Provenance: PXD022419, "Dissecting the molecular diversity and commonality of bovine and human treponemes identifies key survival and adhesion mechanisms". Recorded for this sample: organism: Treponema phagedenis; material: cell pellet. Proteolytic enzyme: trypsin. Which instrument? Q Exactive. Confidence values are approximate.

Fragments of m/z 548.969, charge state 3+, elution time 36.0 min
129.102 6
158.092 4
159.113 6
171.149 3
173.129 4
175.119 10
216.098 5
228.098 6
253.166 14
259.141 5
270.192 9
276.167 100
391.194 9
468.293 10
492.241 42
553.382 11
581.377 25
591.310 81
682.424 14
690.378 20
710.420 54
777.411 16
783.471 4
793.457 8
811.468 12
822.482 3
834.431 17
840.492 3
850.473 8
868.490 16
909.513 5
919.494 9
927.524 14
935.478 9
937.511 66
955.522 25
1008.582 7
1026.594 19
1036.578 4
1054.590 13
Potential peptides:
1) IRPTLETGSVVTDTR [0.99]
Elemental formula: C69H121N21O25 | Calculated mass: 1643.8842 Da | Bonds covered: 12 of 14 | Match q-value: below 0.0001 | Observed mass: 1643.885 Da | Order taken from the database: I1-R2, P3-T4
Marked peaks: y1 = 175.119, y2 = 276.167, y3 = 391.194, y4 = 492.241, y5 = 591.310, y6 = 690.378, y7 = 777.411, y8 = 834.431, y9 = 935.478, b2 = 270.192, b4 = 468.293, b5 = 581.377, b6 = 710.420, b7 = 811.468, b8 = 868.490, b9 = 955.522, b10 = 1054.590, y1-NH3 = 158.092, y2-NH3 = 259.141, b2-NH3 = 253.166, b7-H2O = 793.457, b8-H2O = 850.473, b9-H2O = 937.511, b10-H2O = 1036.578, a5 = 553.382, a6 = 682.424, a7 = 783.471, a8 = 840.492, a9 = 927.524, a10 = 1026.594